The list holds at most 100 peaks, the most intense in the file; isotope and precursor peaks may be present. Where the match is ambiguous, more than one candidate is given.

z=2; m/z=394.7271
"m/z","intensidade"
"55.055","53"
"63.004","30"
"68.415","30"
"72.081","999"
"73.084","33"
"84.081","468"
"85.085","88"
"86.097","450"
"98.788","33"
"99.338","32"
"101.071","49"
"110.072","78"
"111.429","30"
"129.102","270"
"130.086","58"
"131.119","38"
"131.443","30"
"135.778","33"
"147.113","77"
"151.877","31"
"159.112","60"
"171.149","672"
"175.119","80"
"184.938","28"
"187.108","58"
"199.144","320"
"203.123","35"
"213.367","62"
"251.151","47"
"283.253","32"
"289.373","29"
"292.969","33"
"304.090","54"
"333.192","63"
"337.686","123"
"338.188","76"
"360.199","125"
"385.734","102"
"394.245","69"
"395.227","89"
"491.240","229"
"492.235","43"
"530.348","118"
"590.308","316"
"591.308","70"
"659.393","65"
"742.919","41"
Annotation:
- immonium V, 72.081
- immonium V M+1, 73.084
- immonium Q, 101.071
- a2+, 171.149
- y1+, 175.119
- b2+, 199.144
- y3+, 360.199
- y4+, 491.240
- y5+, 590.308
- y5+ M+1, 591.308
Shortlist:
1. VVVMQGR (0.95)
Chemical formula: C33H61N11O9S; Calculated mass: 787.4374 Da; Error: +2.8 ppm; Backbone bonds with an ion: 4 of 6; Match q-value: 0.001

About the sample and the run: The sample derives from Maribacter sp. MAR_2009_72. The sample: strain: MAR_2009_72 (DSM 29384); material: cells; medium: HaHa_100V with 0.3 g/L casamino acids; treatment: galactose; dose: 2 g/L; time: harvest at OD600 0.25. The digestion used trypsin. The measurements used Q Exactive HF as the mass spectrometer and HCD for fragmentation.